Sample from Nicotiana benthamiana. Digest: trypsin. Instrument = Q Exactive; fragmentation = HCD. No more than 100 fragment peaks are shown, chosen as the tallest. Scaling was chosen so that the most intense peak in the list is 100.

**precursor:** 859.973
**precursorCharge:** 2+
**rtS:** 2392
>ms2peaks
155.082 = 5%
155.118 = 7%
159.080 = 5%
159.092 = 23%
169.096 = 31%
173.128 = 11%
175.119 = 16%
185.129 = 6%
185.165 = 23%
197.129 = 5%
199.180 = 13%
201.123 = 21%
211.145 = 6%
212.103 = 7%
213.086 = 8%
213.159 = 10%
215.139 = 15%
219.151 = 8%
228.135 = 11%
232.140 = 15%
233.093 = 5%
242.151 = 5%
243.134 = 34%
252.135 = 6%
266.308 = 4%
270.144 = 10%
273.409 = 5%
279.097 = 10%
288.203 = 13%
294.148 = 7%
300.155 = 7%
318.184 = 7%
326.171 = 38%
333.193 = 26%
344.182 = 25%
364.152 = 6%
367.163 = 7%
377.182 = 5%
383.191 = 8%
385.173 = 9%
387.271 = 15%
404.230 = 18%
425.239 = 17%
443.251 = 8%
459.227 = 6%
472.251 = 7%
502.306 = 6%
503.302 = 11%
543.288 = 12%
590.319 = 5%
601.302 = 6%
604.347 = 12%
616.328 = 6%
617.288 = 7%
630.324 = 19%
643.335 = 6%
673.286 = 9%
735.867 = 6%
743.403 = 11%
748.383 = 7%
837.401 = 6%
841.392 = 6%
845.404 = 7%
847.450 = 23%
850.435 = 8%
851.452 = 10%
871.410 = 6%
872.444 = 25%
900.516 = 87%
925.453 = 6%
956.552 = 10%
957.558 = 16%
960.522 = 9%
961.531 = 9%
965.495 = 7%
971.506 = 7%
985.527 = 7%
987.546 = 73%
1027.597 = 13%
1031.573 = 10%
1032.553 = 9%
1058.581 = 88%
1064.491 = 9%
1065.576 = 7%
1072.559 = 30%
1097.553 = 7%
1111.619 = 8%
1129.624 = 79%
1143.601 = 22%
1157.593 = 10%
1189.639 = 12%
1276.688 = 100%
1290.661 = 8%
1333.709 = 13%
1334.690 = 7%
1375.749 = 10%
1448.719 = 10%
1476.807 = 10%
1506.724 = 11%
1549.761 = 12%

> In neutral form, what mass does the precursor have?
Subtract 1.00728 from the m/z and multiply the result by 2: 1717.931 Da.

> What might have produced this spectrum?
LETVFAASPTSLDVLR
How sure: almost certain, 99%
Also possible: none

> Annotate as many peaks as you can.
y(1) 175.119 | y(2) 288.203 | y(3) 387.271 | y(8) 900.516 | y(9) 987.546 | y(10) 1058.581 | y(11) 1129.624 | y(12) 1276.688 | y(13) 1375.749 | y(14) 1476.807 | b(2) 243.134 | b(3) 344.182 | b(4) 443.251 | b(5) 590.319 | y(11)-H2O 1111.619 | b(3)-H2O 326.171 | b(4)-H2O 425.239 | a(2) 215.139 | precursor-NH3 2+ 851.452 | int(TV-CO) 173.128 | int(VL-CO) 185.165 | int(TV) 201.123 | int(VL) 213.159 | int(VFA) 318.184 | int(FAAS) 377.182

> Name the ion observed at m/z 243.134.
The peak at m/z 243.134 is assigned to b(2), which represents the first 2 residues (LE), charge 1+.

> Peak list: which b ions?
b2, b3, b4 and b5.

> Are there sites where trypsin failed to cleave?
None were missed.